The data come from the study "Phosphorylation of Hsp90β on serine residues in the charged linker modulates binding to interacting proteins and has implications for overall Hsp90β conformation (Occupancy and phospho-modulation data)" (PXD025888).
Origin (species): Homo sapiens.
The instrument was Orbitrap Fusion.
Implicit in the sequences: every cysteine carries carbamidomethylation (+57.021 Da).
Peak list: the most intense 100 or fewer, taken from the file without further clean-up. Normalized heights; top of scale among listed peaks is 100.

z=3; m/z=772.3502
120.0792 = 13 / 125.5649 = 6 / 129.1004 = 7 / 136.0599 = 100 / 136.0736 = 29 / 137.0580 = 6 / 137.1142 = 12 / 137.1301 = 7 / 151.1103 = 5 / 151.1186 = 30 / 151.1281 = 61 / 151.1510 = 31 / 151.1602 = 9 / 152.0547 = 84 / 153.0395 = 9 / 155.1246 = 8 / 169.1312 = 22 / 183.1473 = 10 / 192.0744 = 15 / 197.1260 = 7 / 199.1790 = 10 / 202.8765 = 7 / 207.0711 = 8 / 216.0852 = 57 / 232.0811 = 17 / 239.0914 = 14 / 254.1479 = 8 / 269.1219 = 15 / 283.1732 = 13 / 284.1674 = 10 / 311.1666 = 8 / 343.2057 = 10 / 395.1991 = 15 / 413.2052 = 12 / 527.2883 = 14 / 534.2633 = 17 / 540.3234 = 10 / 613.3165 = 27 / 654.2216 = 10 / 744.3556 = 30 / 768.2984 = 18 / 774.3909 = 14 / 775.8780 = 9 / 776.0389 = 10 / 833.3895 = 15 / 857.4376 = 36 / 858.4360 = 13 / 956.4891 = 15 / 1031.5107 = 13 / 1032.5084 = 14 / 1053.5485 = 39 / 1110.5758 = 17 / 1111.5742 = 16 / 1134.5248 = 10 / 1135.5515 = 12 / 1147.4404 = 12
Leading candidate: QMNMS(+79.97)PPPGNAGPVIMSIEEK(+8.01) 99%
Calculated monoisotopic mass: 2314.0288 Da
Error: -0.0 ppm
Protein match: Polyadenylate-binding protein 2 (PABPN1, Q86U42)
Residues: 146-166
Precursor neutral mass: 2314.029 Da
Order not shown by the fragments: Q1-A11, P13-V14, S17-I18
Ion assignments:
mz,ion
137.1142,y1-18
155.1246,y1
254.1479,internal GPV
269.1219,internal PGN
284.1674,y2
395.1991,y3-18
413.2052,y3
527.2883,y9^2
534.2633,internal PPPGNA
613.3165,y5
744.3556,y6
768.2984,b7-98
857.4376,y7
858.4360,y7 iso1
1053.5485,y9
1110.5758,y10
1111.5742,y10 iso1